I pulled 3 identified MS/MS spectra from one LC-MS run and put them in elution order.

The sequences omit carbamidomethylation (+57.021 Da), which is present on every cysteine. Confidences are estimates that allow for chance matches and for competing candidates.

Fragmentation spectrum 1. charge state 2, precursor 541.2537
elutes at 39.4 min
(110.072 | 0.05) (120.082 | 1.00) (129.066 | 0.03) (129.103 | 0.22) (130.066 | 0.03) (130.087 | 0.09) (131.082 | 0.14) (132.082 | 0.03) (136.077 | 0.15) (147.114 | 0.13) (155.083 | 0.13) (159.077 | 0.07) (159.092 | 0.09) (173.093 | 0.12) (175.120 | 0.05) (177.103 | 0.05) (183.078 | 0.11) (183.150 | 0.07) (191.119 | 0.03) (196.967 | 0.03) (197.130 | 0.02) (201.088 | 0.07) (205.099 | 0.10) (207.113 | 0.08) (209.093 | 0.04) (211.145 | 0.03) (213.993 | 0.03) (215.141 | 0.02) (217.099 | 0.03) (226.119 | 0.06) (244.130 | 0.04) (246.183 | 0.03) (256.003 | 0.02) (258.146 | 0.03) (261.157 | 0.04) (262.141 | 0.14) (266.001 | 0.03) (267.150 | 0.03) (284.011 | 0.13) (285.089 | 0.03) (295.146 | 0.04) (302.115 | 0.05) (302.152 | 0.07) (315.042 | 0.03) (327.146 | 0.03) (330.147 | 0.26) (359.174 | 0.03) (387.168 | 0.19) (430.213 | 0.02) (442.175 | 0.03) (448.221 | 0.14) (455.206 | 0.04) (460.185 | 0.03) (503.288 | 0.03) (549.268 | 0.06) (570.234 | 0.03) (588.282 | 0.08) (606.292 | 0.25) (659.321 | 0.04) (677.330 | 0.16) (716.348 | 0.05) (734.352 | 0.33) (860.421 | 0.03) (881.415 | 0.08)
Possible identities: {"EAFGAGTWDK": "firm"}
Matched intensity: 72%; Measured neutral mass: 1080.493 Da
Matched peaks: immonium F at 120.082; int. GA at 129.066; y1-H2O at 129.103; y1-NH3 at 130.087; int. GT-CO at 131.082; y1 at 147.114; int. GT at 159.077; immonium W at 159.092; a2 at 173.093; int. FG-CO at 177.103; b2-H2O at 183.078; b2 at 201.088; int. FG at 205.099; y2-H2O at 244.130; y2 at 262.141; int. WD at 302.115; b3-H2O at 330.147; b4-H2O at 387.168; y3-H2O at 430.213; y3 at 448.221; int. GTWD at 460.185; y4 at 549.268; y5-H2O at 588.282; y5 at 606.292; y6-H2O at 659.321; y6 at 677.330; y7-H2O at 716.348; y7 at 734.352; y8 at 881.415

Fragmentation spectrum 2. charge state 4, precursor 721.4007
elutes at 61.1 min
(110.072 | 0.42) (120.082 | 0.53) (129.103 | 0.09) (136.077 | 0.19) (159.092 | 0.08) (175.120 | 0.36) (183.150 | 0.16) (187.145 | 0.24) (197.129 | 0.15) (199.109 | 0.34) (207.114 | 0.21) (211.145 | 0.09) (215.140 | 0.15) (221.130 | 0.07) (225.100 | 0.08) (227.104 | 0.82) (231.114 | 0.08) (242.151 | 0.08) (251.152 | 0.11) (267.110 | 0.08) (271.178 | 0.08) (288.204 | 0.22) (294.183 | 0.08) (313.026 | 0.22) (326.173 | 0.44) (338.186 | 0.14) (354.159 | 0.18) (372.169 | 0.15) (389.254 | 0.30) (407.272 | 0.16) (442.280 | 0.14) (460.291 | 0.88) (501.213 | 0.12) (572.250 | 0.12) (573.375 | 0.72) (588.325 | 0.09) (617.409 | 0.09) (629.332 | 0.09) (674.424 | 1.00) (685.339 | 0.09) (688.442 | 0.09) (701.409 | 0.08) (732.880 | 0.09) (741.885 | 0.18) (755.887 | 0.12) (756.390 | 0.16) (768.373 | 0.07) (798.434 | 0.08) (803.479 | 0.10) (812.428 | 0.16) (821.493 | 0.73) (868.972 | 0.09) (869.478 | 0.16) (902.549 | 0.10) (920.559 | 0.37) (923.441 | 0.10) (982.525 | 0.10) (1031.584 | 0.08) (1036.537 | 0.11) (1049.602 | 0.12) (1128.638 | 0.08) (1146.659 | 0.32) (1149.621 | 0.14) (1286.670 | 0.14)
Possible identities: {"SFHEALTHLLHSHLLPEVFTLATLR": "firm"}
Matched intensity: 84%; Measured neutral mass: 2881.574 Da
Matched peaks: immonium H at 110.072; immonium F at 120.082; y1 at 175.120; int. LP-CO at 183.150; int. LT-CO at 187.145; int. LT-H2O at 197.129; int. PE-CO at 199.109; a2 at 207.114; int. LP at 211.145; int. LT at 215.140; int. HS at 225.100; int. PE at 227.104; int. HL at 251.152; int. HE at 267.110; y2-NH3 at 271.178; y2 at 288.204; int. PEV at 326.173; int. LHS at 338.186; b3-H2O at 354.159; b3 at 372.169; y3 at 389.254; y4-H2O at 442.280; y4 at 460.291; b4 at 501.213; b5 at 572.250; y5 at 573.375; y6 at 674.424; b6 at 685.339; b13 2+ at 755.887; b13 2+ isotope at 756.390; b7-H2O at 768.373; y7-H2O at 803.479; b14 2+ at 812.428; y7 at 821.493; b15 2+ at 868.972; b15 2+ isotope at 869.478; y8-H2O at 902.549; y8 at 920.559; b8 at 923.441; b9 at 1036.537; y9 at 1049.602; y10 at 1146.659; b10 at 1149.621; b11 at 1286.670

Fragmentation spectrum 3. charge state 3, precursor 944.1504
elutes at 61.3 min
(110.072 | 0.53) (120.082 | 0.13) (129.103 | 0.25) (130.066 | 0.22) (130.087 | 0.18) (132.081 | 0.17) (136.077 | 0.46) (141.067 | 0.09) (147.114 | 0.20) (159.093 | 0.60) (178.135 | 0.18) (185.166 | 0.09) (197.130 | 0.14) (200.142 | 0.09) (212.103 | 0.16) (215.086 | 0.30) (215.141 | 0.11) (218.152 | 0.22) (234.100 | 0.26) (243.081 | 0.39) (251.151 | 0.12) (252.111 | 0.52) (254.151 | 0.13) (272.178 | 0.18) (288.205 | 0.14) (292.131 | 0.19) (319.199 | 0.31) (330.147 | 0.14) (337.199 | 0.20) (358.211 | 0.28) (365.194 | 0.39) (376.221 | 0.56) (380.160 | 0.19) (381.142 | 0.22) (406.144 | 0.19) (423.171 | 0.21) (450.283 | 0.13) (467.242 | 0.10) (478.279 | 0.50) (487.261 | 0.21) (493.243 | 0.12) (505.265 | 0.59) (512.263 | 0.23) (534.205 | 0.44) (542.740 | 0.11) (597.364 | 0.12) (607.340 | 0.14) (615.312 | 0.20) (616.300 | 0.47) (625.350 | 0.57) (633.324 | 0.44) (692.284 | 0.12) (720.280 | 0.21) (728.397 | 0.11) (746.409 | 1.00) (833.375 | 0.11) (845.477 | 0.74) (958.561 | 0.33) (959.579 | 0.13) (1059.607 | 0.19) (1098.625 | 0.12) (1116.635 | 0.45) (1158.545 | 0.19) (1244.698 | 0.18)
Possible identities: {"(+42.01)-GHLLFPCYQWLEGAGTLVLQEGTAK": "firm"}
Matched intensity: 58%; Measured neutral mass: 2829.429 Da
Matched peaks: immonium H at 110.072; immonium F at 120.082; y1-H2O at 129.103; y1-NH3 at 130.087; immonium Y at 136.077; y1 at 147.114; immonium W at 159.093; int. TL-H2O at 197.130; y2-H2O at 200.142; int. TL at 215.141; y2 at 218.152; int. HL at 251.151; int. YQ at 292.131; y3 at 319.199; y4-H2O at 358.211; y7-NH3 2+ at 365.194; y4 at 376.221; y5 at 505.265; y6-H2O at 615.312; y6-NH3 at 616.300; y6 at 633.324; y7-H2O at 728.397; y7 at 746.409; y8 at 845.477; y9 at 958.561; y10 at 1059.607; y11-H2O at 1098.625; y11 at 1116.635; b9 at 1158.545; y13 at 1244.698

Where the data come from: Organism of origin: Homo sapiens. Fragmentation by HCD.